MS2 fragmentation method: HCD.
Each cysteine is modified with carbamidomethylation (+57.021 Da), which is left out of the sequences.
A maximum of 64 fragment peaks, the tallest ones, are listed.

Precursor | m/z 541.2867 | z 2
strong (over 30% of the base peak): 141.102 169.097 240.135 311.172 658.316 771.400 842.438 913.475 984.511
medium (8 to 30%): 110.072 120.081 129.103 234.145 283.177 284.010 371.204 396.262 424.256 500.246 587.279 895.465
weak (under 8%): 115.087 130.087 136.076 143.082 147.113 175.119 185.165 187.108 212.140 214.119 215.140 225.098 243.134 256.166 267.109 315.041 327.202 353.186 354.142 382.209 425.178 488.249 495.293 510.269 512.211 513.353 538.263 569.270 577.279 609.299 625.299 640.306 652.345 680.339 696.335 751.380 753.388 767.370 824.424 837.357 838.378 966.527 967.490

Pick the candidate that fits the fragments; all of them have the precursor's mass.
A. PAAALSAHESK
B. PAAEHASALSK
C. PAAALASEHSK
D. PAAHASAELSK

PAAALASEHSK, listed as C. Ion types: b and y; matched: 12 for A, 8 for B, 15 for C and 8 for D.

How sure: 99%
Annotation: 147.11 -> y1, 234.15 -> y2, 371.20 -> y3, 500.25 -> y4, 587.28 -> y5, 658.32 -> y6, 771.40 -> y7, 842.44 -> y8, 913.48 -> y9, 984.51 -> y10, 169.10 -> b2, 240.14 -> b3, 311.17 -> b4, 424.26 -> b5, 495.29 -> b6, 129.10 -> y1-H2O, 130.09 -> y1-NH3, 569.27 -> y5-H2O, 640.31 -> y6-H2O, 753.39 -> y7-H2O, 824.42 -> y8-H2O, 895.47 -> y9-H2O, 967.49 -> y10-NH3, 141.10 -> a2, 212.14 -> a3, 283.18 -> a4, 396.26 -> a5, 115.09 -> int AA-CO, 143.08 -> int AA, 214.12 -> int AAA, 225.10 -> int HS, 256.17 -> int AAL, 267.11 -> int EH, 327.20 -> int AAAL, 354.14 -> int SEH, 425.18 -> int ASEH, 110.07 -> immonium H